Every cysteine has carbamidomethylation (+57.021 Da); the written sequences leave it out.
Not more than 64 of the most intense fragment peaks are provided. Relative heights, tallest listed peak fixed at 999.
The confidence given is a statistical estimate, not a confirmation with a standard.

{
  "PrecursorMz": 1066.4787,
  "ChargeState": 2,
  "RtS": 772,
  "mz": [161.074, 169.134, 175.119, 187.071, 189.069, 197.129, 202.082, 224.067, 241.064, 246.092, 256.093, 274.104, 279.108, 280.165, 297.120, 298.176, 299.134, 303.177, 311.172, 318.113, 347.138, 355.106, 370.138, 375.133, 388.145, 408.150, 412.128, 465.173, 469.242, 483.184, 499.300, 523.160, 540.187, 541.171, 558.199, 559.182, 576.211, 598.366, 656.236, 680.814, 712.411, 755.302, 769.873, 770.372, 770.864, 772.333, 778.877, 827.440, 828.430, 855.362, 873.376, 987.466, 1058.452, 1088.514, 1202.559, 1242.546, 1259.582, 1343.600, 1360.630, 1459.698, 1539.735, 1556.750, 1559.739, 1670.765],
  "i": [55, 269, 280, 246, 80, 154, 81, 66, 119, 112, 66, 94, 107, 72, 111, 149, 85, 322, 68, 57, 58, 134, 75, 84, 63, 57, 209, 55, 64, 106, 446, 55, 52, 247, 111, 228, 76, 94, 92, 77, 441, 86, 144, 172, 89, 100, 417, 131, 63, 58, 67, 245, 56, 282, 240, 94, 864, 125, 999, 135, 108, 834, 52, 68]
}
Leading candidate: GMGESNPVTGNTCDNVK(cr)QR (confidence 0.99)
Modifications: crotonylation on K17; Formula: C84H138N28O33S2; Theoretical neutral mass: 2130.9423 Da; Precursor error: +0.3 ppm; Intensity explained: 84%; Bonds covered: 16 of 18; From protein: Outer membrane protein A (ompA, P0A911); Protein positions: 299-317; Residues the ladder does not order: G1-M2, S5-N6
Peaks accounted for:
175.119 → y1
303.177 → y2
499.300 → y3
598.366 → y4
712.411 → y5
827.440 → y6
987.466 → y7
1088.514 → y8
1202.559 → y9
1259.582 → y10
1360.630 → y11
680.814 → y11^2+
1459.698 → y12
1556.750 → y13
778.877 → y13^2+
189.069 → b2
246.092 → b3
375.133 → b4
576.211 → b6
772.333 → b8
873.376 → b9
1242.546 → y10-NH3
1343.600 → y11-NH3
1539.735 → y13-NH3
769.873 → y13-H2O^2+
770.372 → y13-NH3^2+
558.199 → b6-H2O
559.182 → b6-NH3
656.236 → b7-NH3
755.302 → b8-NH3
855.362 → b9-H2O
161.074 → a2
347.138 → a4
169.134 → internal-PV-CO
187.071 → internal-GE
197.129 → internal-PV
202.082 → internal-SN
256.093 → internal-GES-H2O
274.104 → internal-GES
280.165 → internal-PVT-H2O
298.176 → internal-PVT
299.134 → internal-SNP
311.172 → internal-NPV
318.113 → internal-MGE
388.145 → internal-GESN
469.242 → internal-PVTGN

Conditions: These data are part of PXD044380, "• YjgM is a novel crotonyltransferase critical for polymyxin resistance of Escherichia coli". The sample was taken from Escherichia coli. Sample conditions: material: whole-cell protein; genotype: wild type; extract: crotonyl-lysine peptide enrichment. The peptides come from proteins digested with trypsin. Fragmentation was carried out by HCD, with Q Exactive as the instrument.